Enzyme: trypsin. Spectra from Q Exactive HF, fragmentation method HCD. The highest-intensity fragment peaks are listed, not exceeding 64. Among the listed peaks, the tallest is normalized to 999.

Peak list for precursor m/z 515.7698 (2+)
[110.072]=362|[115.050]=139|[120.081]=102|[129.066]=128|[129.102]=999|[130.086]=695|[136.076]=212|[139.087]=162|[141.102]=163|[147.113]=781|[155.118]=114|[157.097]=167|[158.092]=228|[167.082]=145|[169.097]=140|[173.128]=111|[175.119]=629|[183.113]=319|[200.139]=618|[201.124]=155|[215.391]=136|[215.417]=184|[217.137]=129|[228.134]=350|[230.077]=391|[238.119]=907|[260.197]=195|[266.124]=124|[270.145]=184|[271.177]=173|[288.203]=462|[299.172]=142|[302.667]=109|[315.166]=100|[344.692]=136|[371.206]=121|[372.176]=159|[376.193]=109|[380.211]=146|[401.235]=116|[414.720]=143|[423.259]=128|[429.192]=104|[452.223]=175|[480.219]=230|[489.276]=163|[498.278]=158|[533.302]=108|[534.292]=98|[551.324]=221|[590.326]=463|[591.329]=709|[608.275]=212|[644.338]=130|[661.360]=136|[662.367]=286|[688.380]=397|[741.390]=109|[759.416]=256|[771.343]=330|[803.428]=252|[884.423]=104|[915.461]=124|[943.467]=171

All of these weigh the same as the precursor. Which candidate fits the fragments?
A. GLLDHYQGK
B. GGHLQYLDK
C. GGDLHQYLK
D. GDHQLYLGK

GGDLHQYLK, option C. Matching b and y ions: 2 for A, 3 for B, 13 for C and 2 for D.

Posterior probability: 99%
Fragment matches:
ion	m/z
imm. H	110.07
b2	115.05
y1-H2O	129.10
y1-NH3	130.09
imm. Y	136.08
y1	147.11
b3	230.08
y2	260.20
y5^2	344.69
y6^2	401.24
y3	423.26
a5	452.22
b5	480.22
y4-NH3	534.29
y4	551.32
b6	608.28
y5	688.38
b7	771.34
b8	884.42